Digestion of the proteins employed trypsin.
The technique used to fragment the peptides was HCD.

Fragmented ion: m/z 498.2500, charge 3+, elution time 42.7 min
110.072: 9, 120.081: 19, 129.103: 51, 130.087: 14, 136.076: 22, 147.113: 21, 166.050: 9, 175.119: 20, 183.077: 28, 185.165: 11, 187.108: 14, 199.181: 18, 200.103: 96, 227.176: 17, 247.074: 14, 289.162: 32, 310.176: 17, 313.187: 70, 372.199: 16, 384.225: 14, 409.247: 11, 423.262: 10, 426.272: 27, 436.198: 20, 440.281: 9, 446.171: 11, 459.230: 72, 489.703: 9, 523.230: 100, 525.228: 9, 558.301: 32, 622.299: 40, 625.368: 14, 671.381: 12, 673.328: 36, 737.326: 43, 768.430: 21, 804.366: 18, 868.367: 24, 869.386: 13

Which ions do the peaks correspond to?
y1 175.119; y3 289.162; y4 436.198; y5 523.230; y6 622.299; y7 737.326; y8 868.367; b2 200.103; b3 313.187; b4 426.272; b6 625.368; y4-64 372.199; y5-64 459.230; y6-64 558.301; y7-64 673.328; y8-64 804.366; y10-18^2+ 525.228; b2-17 183.077; b4-17 409.247; internal VS 187.108; internal LL-28 199.181; internal LL 227.176; internal MD 247.074; internal AQMD 446.171

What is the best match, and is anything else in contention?
AQLLAQMDVSM(+15.99)GGR, almost certain, 99%

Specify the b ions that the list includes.
b2, b3, b4 and b6.